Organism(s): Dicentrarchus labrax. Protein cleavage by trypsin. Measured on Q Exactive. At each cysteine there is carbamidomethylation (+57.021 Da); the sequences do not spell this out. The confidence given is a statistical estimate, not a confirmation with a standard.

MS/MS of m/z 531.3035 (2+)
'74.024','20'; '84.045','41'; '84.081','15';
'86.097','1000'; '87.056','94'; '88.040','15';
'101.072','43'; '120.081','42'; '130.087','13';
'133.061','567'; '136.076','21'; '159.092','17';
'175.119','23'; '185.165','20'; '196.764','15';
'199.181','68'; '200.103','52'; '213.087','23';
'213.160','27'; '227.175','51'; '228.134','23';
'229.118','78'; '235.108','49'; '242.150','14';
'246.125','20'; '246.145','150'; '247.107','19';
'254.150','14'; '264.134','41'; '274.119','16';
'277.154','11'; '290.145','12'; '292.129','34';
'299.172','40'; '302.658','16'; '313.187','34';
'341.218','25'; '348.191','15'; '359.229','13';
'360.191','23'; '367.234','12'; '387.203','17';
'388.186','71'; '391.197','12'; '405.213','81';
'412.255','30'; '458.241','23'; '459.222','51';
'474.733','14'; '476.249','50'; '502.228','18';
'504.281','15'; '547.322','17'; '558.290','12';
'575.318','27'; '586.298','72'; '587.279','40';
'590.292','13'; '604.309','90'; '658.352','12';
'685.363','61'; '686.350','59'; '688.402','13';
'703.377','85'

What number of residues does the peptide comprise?
It has 9 residues.

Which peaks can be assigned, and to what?
133.061 = y1, 246.145 = y2, 359.229 = y3, 292.129 = b2, 405.213 = b3, 476.249 = b4, 604.309 = b5, 703.377 = b6, 228.134 = y2-H2O, 229.118 = y2-NH3, 341.218 = y3-H2O, 274.119 = b2-H2O, 387.203 = b3-H2O, 388.186 = b3-NH3, 458.241 = b4-H2O, 459.222 = b4-NH3, 586.298 = b5-H2O, 587.279 = b5-NH3, 685.363 = b6-H2O, 686.350 = b6-NH3, 101.072 = a1, 264.134 = a2, 185.165 = int VL-CO, 199.181 = int LL-CO, 200.103 = int AQ, 213.160 = int VL, 227.175 = int LL, 277.154 = int YI, 299.172 = int AQV, 313.187 = int IAQ, 348.191 = int YIA, 412.255 = int IAQV, 84.045 = immonium Q-NH3, 86.097 = immonium L/I, 87.056 = immonium N, 136.076 = immonium Y

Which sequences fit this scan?
* QYIAQVLLN 0.99

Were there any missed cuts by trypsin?
Missed cleavages: none.

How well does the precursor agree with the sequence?
The computed m/z is 531.3031; the error is therefore +0.7 ppm.

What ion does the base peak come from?
The ion immonium L/I gives the peak at m/z 86.097; it corresponds to the immonium ion of leucine or isoleucine.

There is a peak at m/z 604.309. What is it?
m/z 604.309 represents b5, namely the first 5 residues (QYIAQ), charge 1+.